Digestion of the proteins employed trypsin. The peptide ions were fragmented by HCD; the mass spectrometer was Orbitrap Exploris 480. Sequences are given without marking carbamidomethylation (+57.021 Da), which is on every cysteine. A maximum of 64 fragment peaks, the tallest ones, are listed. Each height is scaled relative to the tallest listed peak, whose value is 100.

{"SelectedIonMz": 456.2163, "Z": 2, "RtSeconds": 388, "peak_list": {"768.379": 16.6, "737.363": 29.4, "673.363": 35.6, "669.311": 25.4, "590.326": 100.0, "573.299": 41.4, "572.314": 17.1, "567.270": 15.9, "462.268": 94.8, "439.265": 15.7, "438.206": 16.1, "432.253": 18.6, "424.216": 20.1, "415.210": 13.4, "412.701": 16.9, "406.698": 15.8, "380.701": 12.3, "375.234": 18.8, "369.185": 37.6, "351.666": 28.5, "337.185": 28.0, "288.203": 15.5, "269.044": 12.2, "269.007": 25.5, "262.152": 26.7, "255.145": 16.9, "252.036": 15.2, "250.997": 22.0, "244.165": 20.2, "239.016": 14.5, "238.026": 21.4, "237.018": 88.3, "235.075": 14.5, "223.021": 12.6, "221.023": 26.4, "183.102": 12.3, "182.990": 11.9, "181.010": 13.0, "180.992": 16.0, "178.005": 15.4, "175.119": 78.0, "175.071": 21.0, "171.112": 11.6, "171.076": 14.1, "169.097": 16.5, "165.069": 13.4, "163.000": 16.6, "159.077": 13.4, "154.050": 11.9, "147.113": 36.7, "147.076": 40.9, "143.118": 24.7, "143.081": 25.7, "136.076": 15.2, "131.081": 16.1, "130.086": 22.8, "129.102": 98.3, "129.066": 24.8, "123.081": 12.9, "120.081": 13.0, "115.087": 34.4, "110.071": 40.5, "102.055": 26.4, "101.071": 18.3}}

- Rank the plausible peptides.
  SSM[Oxidation]QSLSR
Est. probability: 99%

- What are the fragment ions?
  101.071 [Q immonium] | 147.076 [a2] | 175.071 [b2] | 175.119 [y1] | 262.152 [y2] | 337.185 [y6-CH4SO++] | 369.185 [y6++] | 375.234 [y3] | 380.701 [y7-CH4SO++] | 412.701 [y7++] | 424.216 [prec-CH4SO++] | 462.268 [y4] | 572.314 [y5-H2O] | 573.299 [y5-NH3] | 590.326 [y5] | 673.363 [y6-CH4SO] | 737.363 [y6]

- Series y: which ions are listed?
  y1, y2, y3, y4, y5, y6 and y7.

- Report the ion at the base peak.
  Identity of m/z 590.326: y5 - the last 5 residues (QSLSR), charge 1+.

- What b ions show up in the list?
  b2.

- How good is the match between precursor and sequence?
  By calculation the m/z is 456.2162, which means an error of +0.2 ppm.